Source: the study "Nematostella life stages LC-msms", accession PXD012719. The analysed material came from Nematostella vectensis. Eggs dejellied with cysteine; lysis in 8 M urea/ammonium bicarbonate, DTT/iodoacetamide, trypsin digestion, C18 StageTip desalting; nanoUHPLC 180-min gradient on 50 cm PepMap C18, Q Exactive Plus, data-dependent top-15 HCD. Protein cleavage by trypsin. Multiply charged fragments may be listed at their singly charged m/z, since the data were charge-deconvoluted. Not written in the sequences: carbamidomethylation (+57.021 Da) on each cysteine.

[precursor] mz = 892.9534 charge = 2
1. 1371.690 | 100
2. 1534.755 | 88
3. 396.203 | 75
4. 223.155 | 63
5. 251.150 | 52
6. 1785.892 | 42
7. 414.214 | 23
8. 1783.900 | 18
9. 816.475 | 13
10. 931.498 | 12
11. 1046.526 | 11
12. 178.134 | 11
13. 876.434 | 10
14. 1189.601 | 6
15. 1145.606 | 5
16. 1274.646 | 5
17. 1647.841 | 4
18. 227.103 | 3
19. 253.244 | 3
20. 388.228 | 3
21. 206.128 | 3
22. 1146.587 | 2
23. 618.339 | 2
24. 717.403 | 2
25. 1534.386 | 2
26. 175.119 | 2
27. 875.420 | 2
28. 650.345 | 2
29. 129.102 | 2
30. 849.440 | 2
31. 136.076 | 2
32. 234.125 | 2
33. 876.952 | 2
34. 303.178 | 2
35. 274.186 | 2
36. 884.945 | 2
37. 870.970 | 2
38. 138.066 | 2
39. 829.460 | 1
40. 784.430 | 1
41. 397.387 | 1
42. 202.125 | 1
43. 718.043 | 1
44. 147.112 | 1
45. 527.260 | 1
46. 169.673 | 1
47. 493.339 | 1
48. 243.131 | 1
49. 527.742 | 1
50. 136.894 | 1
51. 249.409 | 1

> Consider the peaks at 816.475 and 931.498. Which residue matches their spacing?
Gap 115.023: aspartate (D), residue mass 115.027.

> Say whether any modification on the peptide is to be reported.
No modifications to list.

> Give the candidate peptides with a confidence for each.
HIYPEVDDVVMVNVR
Match confidence: 0.99
Alternative assignments: none found

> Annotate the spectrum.
136.076,immonium Y
175.119,y1
223.155,a2
227.103,internal PE
251.150,b2
274.186,y2
388.228,y3
396.203,b3-H2O
414.214,b3
618.339,y5
717.403,y6
816.475,y7
931.498,y8
1046.526,y9
1145.606,y10
1274.646,y11
1371.690,y12
1534.755,y13
1647.841,y14

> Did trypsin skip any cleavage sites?
None were missed.

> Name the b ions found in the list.
b2 and b3.

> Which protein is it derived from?
Eukaryotic translation initiation factor 2 subunit 1 (NEMVEDRAFT_v1g185797, A7S534), residues 9 to 23; number of other genes with the same peptide: 1.